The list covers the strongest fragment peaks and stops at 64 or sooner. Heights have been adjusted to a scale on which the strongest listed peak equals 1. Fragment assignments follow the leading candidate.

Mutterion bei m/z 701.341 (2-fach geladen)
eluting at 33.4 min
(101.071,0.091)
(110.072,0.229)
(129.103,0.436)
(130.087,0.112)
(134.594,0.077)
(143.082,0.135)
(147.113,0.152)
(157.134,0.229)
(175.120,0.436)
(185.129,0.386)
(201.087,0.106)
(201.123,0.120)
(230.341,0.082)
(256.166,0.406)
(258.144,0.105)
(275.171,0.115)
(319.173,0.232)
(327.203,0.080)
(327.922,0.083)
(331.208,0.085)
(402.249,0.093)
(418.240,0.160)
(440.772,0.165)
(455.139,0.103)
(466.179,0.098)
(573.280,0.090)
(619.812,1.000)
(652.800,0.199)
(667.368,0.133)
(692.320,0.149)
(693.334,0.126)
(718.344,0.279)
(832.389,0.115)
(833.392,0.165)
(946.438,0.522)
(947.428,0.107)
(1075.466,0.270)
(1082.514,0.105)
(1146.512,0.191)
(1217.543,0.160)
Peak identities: y1 175.120; y3 331.208; y4 418.240; y7 718.344; y8 832.389; y9 946.438; y10 1075.466; y11 1146.512; y12 1217.543; b2 185.129; b3 256.166; b4 327.203; a2 157.134; int. AA 143.082; int. AE 201.087
Putative IDs:
  IAAAENNGNESGVR (prob. 99%)
Modifications: none | Molecular formula: C55H92N20O23 | Monoisotopic mass: 1400.6644 Da | Intensity explained: 45% | Bond coverage: 9 of 13 | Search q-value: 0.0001 | Protein: Interferon-induced helicase C domain-containing protein 1 (IFIH1, Q9BYX4) | Location: 152-165 | Taxon: Homo sapiens | Measured neutral mass: 1400.667 Da

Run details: The study's record names Homo sapiens and Mus musculus. The digest was prepared with trypsin. What were the spectra measured on? Q Exactive.